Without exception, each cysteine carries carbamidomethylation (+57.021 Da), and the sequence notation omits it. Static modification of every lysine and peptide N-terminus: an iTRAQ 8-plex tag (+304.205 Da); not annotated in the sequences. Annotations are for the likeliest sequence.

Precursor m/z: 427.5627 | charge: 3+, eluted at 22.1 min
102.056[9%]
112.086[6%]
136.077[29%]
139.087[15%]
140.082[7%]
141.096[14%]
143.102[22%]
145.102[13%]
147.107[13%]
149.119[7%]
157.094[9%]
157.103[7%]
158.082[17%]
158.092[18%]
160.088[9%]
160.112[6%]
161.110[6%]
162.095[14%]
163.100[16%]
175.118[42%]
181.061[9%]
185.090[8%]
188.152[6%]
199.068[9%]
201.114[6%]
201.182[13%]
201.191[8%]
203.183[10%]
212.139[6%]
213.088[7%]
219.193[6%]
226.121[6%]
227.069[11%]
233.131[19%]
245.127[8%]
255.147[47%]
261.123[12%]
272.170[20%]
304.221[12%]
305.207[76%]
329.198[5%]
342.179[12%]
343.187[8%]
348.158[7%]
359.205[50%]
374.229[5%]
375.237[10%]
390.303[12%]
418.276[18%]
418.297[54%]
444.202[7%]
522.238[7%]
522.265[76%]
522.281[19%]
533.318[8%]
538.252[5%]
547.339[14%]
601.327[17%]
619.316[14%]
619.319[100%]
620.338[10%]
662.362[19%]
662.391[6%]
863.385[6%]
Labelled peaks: 112.086 immonium R-NH3; 136.077 immonium Y; 158.092 y1-NH3+; 175.118 y1+; 185.090 internal-SP; 213.088 internal-DP; 255.147 y2-NH3+; 261.123 internal-PY; 272.170 y2+; 342.179 y3-NH3+; 359.205 y3+; 390.303 a1+; 418.297 b1+; 522.265 y4+; 547.339 b2+; 619.319 y5+; 662.362 b3+; 863.385 y7+
Rank 1: IEDPYSPR (99%)
Modifications: only the fixed ones; Molecular formula: C50[13C]7H89N14[15N]O18; Calculated mass: 1279.6715 Da; Explained intensity: 50%; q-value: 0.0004; Taxon: Felis catus; Order not fixed by the main ion series: none

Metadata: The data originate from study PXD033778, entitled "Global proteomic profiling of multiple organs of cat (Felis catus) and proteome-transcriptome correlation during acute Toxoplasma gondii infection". The biological source of the sample is Felis catus. Experimental condition: time: 7 days post-infection. Digestion: trypsin. Recorded on TripleTOF 5600.